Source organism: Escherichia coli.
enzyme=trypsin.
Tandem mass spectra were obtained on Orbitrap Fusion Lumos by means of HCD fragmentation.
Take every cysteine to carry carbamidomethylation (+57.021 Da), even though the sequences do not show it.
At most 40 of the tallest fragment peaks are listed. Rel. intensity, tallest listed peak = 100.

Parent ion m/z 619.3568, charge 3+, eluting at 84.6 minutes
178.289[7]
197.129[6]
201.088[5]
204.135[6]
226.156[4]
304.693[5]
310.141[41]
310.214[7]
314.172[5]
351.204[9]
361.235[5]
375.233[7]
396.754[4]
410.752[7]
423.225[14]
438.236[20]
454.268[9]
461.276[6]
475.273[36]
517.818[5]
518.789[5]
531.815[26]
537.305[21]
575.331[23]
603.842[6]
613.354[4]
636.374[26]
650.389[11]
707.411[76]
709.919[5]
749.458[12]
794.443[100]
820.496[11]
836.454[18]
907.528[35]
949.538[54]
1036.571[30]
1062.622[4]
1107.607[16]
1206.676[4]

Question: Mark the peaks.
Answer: {"y2": 204.135, "y3": 351.204, "y4": 438.236, "y5": 537.305, "y6": 650.389, "y7": 707.411, "y8": 794.443, "y9": 907.528, "y9^2+": 454.268, "y10": 1036.571, "y10^2+": 518.789, "y11": 1107.607, "b2": 226.156, "b6": 636.374, "b7": 749.458, "b7^2+": 375.233, "b8": 820.496, "b8^2+": 410.752, "b9": 949.538, "b9^2+": 475.273, "b10": 1062.622, "b10^2+": 531.815, "b11^2+": 575.331, "b12": 1206.676, "b12^2+": 603.842, "b14^2+": 709.919, "precursor-18^3+": 613.354, "int(AE)": 201.088, "int(LAE)": 314.172}

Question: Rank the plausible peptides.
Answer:
- PKEPAILAEISGIVSFGK 0.99

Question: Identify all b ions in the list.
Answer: b2, b6, b7, b8, b9, b10, b11, b12 and b14.

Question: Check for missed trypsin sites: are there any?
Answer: No cut occurred after K2, so the count is 1.